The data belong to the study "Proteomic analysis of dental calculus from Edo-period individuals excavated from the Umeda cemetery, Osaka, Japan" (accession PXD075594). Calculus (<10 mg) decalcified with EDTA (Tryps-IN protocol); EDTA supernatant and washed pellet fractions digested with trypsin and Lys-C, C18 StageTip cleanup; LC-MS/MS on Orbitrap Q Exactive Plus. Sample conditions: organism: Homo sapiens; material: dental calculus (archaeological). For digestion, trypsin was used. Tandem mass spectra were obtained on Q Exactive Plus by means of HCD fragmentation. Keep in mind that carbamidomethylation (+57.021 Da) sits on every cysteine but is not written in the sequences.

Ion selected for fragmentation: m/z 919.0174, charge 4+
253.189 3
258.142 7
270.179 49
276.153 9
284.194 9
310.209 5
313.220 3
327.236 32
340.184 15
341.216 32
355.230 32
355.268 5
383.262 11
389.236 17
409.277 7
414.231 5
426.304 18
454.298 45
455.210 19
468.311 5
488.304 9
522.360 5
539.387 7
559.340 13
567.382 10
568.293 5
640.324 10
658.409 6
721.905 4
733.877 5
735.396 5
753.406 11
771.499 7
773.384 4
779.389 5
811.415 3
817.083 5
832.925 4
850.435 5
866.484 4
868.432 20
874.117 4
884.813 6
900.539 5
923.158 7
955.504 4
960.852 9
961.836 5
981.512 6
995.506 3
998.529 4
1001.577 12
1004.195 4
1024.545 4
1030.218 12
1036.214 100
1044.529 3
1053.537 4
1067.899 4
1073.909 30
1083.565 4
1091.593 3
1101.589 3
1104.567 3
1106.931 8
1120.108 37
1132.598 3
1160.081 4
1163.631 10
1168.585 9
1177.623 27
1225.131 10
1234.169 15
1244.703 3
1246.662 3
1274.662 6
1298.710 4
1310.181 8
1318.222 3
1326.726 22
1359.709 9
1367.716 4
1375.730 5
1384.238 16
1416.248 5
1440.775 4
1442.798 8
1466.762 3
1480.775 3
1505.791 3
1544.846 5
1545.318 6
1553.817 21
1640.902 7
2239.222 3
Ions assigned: 276.153 [y2 +EK], 389.236 [y3 +L], 488.304 [y4 +V], 559.340 [y5 +A], 658.409 [y6 +V], 771.499 [y7 +L], 900.539 [y8 +E], 1001.577 [y9 +T], 1244.703 [y12 +GSV], 1442.798 [y14 +PT], 721.905 [y14^2], 1640.902 [y16 +PT], 1091.593 [y21^2], 2239.222 [y22 +G], 1120.108 [y22^2], 1177.623 [y23^2 +D], 1234.169 [y24^2 +L], 1326.726 [y26^2 +GK], 884.813 [y26^3], 1384.238 [y27^2 +N(deam)], 923.158 [y27^3], 1440.775 [y28^2 +L], 960.852 [y28^3], 1553.817 [y30^2 +PE], 1036.214 [y30^3], 1073.909 [y31^3 +I], 1106.931 [y32^3 +V], 1163.631 [y34^3 +GL], 355.230 [b4], 454.298 [b5 +V], 567.382 [b6 +I], 258.142 [y2-H2O], 1318.222 [y26-NH3^2], 1375.730 [y27-NH3^2], 1545.318 [y30-NH3^2], 327.236 [a4], 426.304 [a5], 539.387 [a6], 270.179 [int(GLV)], 284.194 [int(IGL)], 310.209 [int(VIP)], 340.184 [int(IPE)], 383.262 [int(IGLV)], 414.231 [int(LN(deam)GK)], 455.210 [int(PELN(deam))], 640.324 [int(PELN(deam)GK)]
Ranked matches: {"AIGLVIPELN(deam)GKLDGSAQRVPTPTGSVTELVAVLEK": 0.90}
Chemical formula: C163H278N42O53
Calculated mass: 3672.0349 Da
Intensity explained: 71%
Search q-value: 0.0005
Measured neutral mass: 3672.040 Da
Order not fixed by the main ion series: A1-I2, G3-L4, P7-E8, G11-K12, S16-V20, P21-T22, P23-T24, G25-V27, E35-K36